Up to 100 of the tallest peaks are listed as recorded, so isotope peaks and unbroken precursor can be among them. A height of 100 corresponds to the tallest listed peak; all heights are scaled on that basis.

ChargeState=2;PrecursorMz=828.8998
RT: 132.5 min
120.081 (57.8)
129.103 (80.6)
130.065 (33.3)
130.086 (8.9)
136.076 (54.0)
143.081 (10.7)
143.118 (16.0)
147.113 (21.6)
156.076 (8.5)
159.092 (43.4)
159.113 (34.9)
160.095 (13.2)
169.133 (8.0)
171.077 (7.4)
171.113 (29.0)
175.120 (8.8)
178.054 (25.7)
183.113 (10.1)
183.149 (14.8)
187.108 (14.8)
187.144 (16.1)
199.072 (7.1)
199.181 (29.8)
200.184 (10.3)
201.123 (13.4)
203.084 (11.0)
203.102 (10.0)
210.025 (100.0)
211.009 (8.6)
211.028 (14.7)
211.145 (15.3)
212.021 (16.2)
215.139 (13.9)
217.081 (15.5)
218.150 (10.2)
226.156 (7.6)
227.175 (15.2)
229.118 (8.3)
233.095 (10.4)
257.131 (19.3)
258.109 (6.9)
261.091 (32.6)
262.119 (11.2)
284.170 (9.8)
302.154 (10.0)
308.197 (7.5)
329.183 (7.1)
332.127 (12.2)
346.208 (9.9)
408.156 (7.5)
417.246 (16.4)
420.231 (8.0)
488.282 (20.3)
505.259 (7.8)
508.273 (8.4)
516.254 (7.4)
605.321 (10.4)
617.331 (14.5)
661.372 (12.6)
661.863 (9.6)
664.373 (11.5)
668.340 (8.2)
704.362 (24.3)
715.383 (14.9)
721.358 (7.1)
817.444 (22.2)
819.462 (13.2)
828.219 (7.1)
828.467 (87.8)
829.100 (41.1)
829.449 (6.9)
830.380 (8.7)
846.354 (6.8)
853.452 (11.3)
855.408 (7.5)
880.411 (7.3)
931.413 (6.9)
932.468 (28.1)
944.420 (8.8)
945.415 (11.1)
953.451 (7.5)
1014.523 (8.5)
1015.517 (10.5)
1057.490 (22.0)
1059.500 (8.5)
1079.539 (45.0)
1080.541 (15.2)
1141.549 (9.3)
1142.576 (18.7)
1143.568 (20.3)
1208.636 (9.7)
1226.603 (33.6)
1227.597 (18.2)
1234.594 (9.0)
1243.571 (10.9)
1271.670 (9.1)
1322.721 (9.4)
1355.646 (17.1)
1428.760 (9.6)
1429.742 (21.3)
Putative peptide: VAMEFFDLSEAAQAK (very high, 99%)
Modified residues: none | Theoretical neutral mass: 1655.7865 Da | Mass error: -0.9 ppm | Explained intensity: 31% | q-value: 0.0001 | Taxon: Arabidopsis thaliana | Measured neutral mass: 1655.785 Da | Order not shown by the fragments: V1-A2
Assigned peaks:
120.081	imm(F)
129.103	y1-H2O
130.086	y1-NH3
143.118	a2
147.113	y1
171.113	b2
201.123	y2-NH3
218.150	y2
302.154	b3
329.183	y3-NH3
332.127	internal AME
346.208	y3
408.156	internal MEF
417.246	y4
488.282	y5
617.331	y6
704.362	y7
817.444	y8
932.468	y9
953.451	b8
1079.539	y10
1080.541	y10 M+1
1226.603	y11
1227.597	y11 M+1
1355.646	y12

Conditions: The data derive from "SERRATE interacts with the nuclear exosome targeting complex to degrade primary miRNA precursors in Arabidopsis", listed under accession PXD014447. organism=Arabidopsis thaliana. The digesting enzyme was trypsin. Mass spectrometer used: Q Exactive.